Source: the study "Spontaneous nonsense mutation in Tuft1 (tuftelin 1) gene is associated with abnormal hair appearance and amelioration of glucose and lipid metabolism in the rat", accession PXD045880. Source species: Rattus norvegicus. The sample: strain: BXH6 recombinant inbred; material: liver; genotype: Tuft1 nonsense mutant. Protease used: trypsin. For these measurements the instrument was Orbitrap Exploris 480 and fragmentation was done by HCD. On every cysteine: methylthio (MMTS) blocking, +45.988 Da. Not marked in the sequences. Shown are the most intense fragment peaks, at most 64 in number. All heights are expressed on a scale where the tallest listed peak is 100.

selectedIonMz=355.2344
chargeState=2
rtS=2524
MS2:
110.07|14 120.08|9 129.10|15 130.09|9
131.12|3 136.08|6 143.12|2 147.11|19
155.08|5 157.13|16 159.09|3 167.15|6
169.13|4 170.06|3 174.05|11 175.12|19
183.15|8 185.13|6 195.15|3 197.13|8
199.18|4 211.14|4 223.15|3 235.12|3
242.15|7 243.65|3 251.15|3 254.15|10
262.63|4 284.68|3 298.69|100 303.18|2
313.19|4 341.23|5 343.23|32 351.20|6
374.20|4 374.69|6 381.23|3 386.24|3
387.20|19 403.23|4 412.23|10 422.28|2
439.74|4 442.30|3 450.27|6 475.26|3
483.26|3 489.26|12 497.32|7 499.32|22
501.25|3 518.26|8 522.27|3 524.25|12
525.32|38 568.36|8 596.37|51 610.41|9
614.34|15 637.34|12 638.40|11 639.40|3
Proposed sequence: LPGVPVK
Match confidence: very high
Formula: C34H60N8O8; Calculated monoisotopic mass: 708.4534 Da; Precursor error: +1.2 ppm; Explained intensity: 44%; Observed mass: 708.454 Da; Order taken from the database: P5-V6
Annotation:
* 129.10 = y(1)-H2O
* 130.09 = y(1)-NH3
* 147.11 = y(1)
* 183.15 = a(2)
* 211.14 = b(2)
* 254.15 = int. PGV
* 298.69 = y(6)++
* 343.23 = y(3)
* 351.20 = int. PGVP
* 442.30 = y(4)
* 450.27 = int. PGVPV
* 499.32 = y(5)
* 596.37 = y(6)